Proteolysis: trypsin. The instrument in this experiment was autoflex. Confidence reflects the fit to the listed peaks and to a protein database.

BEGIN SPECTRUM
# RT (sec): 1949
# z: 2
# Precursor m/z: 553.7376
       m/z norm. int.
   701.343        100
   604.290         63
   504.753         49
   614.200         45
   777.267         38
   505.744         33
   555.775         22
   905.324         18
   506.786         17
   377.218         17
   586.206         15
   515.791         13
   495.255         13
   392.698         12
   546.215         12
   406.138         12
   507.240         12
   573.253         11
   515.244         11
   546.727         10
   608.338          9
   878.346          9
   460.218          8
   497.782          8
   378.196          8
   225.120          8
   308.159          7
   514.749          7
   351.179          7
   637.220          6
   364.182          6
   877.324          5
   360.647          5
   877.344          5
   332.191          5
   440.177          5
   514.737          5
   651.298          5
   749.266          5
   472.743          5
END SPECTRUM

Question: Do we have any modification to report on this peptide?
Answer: Yes, record cyclisation to pyroglutamate on the N-terminus and phosphorylation on T3.

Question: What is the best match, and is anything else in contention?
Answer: [-17.0265]-QLT[+79.9663]PPEGSSK (very high)

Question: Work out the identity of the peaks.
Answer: 378.20 y4; 507.24 y5; 604.29 y6; 701.34 y7; 351.18 y7^2; 225.12 b2; 406.14 b3; 392.70 y8-H3PO4^2; 308.16 b3-H3PO4; 504.75 precursor-H3PO4^2

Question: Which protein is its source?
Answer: Eukaryotic translation initiation factor 3 subunit C-like protein (EIF3CL, B5ME19), residues 523 to 532; number of other genes with the same peptide: 1.

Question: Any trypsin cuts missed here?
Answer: None.

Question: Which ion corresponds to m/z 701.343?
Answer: Ion: y7. m/z: 701.343. Corresponds to the last 7 residues (PPEGSSK), charge 1+.

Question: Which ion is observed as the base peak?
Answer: The ion y7 accounts for m/z 701.343: the last 7 residues (PPEGSSK), charge 1+.